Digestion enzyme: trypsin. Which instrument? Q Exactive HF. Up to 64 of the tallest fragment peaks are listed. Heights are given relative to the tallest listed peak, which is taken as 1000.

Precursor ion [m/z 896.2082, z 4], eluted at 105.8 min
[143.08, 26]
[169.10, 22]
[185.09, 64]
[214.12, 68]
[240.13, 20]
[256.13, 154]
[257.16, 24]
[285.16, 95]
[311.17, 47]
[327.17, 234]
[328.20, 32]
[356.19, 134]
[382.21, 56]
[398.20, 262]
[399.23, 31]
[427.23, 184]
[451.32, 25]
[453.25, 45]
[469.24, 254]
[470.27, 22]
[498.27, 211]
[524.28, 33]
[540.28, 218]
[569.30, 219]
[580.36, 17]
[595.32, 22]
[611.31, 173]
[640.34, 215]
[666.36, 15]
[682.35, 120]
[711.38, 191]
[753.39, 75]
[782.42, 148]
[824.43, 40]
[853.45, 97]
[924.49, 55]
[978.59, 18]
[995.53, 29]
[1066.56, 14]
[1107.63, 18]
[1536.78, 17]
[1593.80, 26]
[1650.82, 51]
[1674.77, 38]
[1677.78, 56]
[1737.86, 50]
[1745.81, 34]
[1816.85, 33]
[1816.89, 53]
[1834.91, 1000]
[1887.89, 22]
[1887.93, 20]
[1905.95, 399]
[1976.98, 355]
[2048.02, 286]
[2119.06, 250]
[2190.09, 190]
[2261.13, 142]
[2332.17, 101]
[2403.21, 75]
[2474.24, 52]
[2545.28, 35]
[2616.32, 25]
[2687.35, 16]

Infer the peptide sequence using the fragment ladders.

The neutral mass of the precursor (m/z 896.2082, 4+) is 3580.804 Da.

y series, read from the C-terminus, beginning at water plus a proton (19.018):
y1 451.32: +432.30 = K(+304.21)
y2 580.36: +129.04 = E
y(n) 978.59: +398.23 = unidentified residues
y(n) 1107.63: +129.04 = E
y(n) 1536.78: +429.15 = unidentified residues
y(n) 1593.80: +57.02 = G
y(n) 1650.82: +57.02 = G
y(n) 1737.86: +87.04 = S
y(n) 1834.91: +97.05 = P
y(n) 1905.95: +71.04 = A
y(n) 1976.98: +71.03 = A
y(n) 2048.02: +71.04 = A
y(n) 2119.06: +71.04 = A
y(n) 2190.09: +71.03 = A
y(n) 2261.13: +71.04 = A
y(n) 2332.17: +71.04 = A
y(n) 2403.21: +71.04 = A
y(n) 2474.24: +71.03 = A
y(n) 2545.28: +71.04 = A
y(n) 2616.32: +71.04 = A
y(n) 2687.35: +71.03 = A
Between the last y ion and the whole peptide (MH+): 894.46 = unidentified residues

b ladder as read from the N-terminus, with a proton (1.007) as the base:
b2 185.09: +184.08 = maybe P + S; order not shown
b3 256.13: +71.04 = A
b4 327.17: +71.04 = A
b5 398.20: +71.03 = A
b6 469.24: +71.04 = A
b7 540.28: +71.04 = A
b8 611.31: +71.03 = A
b9 682.35: +71.04 = A
b10 753.39: +71.04 = A
b11 824.43: +71.04 = A

Joining the ladders at b 824.43 and y 2687.35: 71.04 = A

These steps get as far as [gap 184.08]AAAAAAAAAAAAAAAAAAAAAAPSGG[gap 429.15]E[gap 398.23]EK[TMTpro], leaving the gaps open.

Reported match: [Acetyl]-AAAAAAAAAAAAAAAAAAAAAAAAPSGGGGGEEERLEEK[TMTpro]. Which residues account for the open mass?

184.08: [Acetyl]-AA, 184.085 by calculation
429.15: GGGEE, 429.150 by calculation
398.23: RLE, 398.228 by calculation
Whole peptide: calculated 3580.804 Da, measured 3580.804.

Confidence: firm, 99%
Ions assigned: AA internal 143.08; AP internal 169.10; b2 185.09; AAA internal 214.12; AAP internal 240.13; b3 256.13; AAAA internal 285.16; AAAP internal 311.17; b4 327.17; b5 398.20; ERL internal 399.23; y1 451.32; b6 469.24; b7 540.28; y2 580.36; b8 611.31; b9 682.35; b10 753.39; b11 824.43; y5 978.59; y6 1107.63; y11 1536.78; y12 1593.80; y13 1650.82; y14 1737.86; y15-H2O 1816.89; y15 1834.91; y16-H2O 1887.93; y16 1905.95; y17 1976.98; y18 2048.02; y19 2119.06; y20 2190.09; y21 2261.13; y22 2332.17; y23 2403.21; y24 2474.24; y25 2545.28; y26 2616.32; y27 2687.35